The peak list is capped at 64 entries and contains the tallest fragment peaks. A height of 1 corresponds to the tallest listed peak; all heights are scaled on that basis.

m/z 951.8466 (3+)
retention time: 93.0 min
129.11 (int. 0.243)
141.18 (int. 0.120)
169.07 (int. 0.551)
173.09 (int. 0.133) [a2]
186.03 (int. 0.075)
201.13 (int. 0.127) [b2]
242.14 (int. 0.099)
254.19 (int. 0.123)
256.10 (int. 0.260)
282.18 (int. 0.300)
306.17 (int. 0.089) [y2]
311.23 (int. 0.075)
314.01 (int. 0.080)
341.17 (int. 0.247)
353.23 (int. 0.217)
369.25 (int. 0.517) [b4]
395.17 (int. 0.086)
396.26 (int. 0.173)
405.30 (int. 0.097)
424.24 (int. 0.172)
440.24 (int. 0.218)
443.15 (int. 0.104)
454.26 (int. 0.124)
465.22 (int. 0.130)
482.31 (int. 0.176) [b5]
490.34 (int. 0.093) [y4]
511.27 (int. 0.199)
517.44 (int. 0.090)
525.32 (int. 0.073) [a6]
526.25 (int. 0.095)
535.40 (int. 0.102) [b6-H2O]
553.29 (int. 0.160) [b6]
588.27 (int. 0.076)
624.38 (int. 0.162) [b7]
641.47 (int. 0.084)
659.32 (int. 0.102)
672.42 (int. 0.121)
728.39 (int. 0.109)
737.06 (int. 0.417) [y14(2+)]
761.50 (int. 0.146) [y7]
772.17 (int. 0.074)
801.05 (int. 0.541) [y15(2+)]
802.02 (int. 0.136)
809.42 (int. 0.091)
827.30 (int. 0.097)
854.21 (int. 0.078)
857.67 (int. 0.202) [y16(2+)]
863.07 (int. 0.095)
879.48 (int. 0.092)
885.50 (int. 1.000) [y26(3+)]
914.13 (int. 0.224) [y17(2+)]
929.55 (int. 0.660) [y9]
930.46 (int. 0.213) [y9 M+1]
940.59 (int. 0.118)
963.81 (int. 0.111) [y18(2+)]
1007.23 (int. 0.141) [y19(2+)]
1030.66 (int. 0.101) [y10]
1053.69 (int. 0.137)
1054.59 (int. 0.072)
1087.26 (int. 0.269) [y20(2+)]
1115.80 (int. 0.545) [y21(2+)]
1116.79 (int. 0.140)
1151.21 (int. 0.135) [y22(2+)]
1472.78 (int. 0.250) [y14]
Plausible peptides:
- ISPAIAAGC(cam)SVILKPSEETPASAIAIMR [0.99]
Mods: carbamidomethylation on C9; Elemental formula: C124H213N33O39S2; Calculated mass: 2852.5140 Da; Backbone bonds with an ion: 17 of 27; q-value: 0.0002; Order not fixed by the main ion series: I1-S2, P3-A4, P15-E18, P20-A21, S22-I24, A25-I26, M27-R28

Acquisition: Species in the dataset: Rhizobium sp. Leaf68 and Sphingomonas sp. Leaf257. Cleaved with trypsin. For these measurements the instrument was Orbitrap Fusion and fragmentation was done by HCD. Fragment tolerance: 0.5 m/z.